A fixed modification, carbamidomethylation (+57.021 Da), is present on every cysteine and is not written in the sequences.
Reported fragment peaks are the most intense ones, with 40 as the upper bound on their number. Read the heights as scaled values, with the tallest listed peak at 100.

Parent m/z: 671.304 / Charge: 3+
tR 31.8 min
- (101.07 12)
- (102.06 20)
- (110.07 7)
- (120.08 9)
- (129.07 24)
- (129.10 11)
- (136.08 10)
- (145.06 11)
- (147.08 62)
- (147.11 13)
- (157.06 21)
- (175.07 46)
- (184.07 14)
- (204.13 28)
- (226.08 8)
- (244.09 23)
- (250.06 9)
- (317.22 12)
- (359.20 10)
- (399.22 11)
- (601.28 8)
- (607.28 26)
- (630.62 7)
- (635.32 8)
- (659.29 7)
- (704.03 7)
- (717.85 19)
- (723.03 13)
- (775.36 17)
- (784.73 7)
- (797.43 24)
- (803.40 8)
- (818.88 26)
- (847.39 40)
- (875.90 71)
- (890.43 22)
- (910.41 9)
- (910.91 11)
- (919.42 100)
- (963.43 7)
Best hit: SSSGGSDSDRSVSGWNELGK (0.99)
Chemical formula: C80H126N26O35
Calculated mass: 2010.8879 Da
Matched intensity: 71%
Observed mass: 2010.890 Da
Annotation: {"y1+": 147.11, "y2+": 204.13, "y3+": 317.22, "y7+": 803.40, "y8+": 890.43, "y13++": 717.85, "y14++": 775.36, "y15++": 818.88, "y16++": 847.39, "y17++": 875.90, "y18++": 919.42, "b2+": 175.07, "y1-H2O+": 129.10, "y18-H2O++": 910.41, "y18-NH3++": 910.91, "b2-H2O+": 157.06, "b3-H2O+": 244.09, "a2+": 147.08, "int SG": 145.06, "imm(E)": 102.06}

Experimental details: The sample was sourced from Homo sapiens. Sample conditions: strain: HEK293T; medium: DMEM with 10% fetal calf serum and 2 mM glutamine; method: Q Exactive, HCD, label-free. The protease used was trypsin. Fragmentation method: HCD.